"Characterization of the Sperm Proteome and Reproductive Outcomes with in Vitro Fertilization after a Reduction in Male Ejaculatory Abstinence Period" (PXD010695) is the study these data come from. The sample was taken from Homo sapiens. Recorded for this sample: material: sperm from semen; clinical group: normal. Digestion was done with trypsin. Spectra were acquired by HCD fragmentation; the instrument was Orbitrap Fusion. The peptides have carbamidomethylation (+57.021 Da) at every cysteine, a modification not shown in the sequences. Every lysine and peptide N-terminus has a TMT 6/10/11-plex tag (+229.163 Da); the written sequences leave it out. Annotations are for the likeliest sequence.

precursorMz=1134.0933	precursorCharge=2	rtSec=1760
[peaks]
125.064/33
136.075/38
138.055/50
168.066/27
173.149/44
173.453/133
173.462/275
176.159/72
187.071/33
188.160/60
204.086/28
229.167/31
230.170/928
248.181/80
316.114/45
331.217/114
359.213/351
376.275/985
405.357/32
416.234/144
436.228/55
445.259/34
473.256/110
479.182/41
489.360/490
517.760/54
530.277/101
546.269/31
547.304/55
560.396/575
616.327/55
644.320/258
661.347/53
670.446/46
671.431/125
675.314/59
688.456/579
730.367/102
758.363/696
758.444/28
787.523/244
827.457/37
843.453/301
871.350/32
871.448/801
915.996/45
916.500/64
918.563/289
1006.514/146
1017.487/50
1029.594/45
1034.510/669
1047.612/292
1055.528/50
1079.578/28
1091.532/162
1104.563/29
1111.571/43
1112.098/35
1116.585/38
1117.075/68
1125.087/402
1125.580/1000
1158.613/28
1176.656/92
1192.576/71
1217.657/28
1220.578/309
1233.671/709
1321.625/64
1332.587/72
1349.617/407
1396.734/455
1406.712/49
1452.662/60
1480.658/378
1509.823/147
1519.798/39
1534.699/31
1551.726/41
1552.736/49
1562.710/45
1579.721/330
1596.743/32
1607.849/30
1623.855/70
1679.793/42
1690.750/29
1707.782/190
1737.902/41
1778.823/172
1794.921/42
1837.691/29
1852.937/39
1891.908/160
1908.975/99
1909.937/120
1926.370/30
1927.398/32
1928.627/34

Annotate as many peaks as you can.
136.075  Imm-Y
187.071  int GE
230.170  intact tag
316.114  int GEE
331.217  a1+
359.213  b1+
376.275  y1+
416.234  b2+
445.259  a3+
473.256  b3+
489.360  y2+
530.277  b4+
560.396  y3+
616.327  a5+
644.320  b5+
670.446  y4-H2O+
671.431  y4-NH3+
688.456  y4+
730.367  a6+
758.363  b6+
787.523  y5+
843.453  a7+
871.448  b7+
918.563  y6+
1006.514  a8+
1017.487  b8-NH3+
1029.594  y7-H2O+
1034.510  b8+
1047.612  y7+
1091.532  b9+
1125.087  p-H2O++
1125.580  p-NH3++
1176.656  y8+
1192.576  a10+
1220.578  b10+
1233.671  y9+
1321.625  a11+
1332.587  b11-NH3+
1349.617  b11+
1396.734  y10+
1452.662  a12+
1480.658  b12+
1509.823  y11+
1551.726  a13+
1552.736  a13+ iso1
1562.710  b13-NH3+
1579.721  b13+
1623.855  y12+
1679.793  a14+
1690.750  b14-NH3+
1707.782  b14+
1737.902  y13+
1778.823  b15+
1794.921  y14+
1891.908  b16+
1908.975  y16+

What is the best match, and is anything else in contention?
1. EGGGNNLYGEEMVQALK (99%)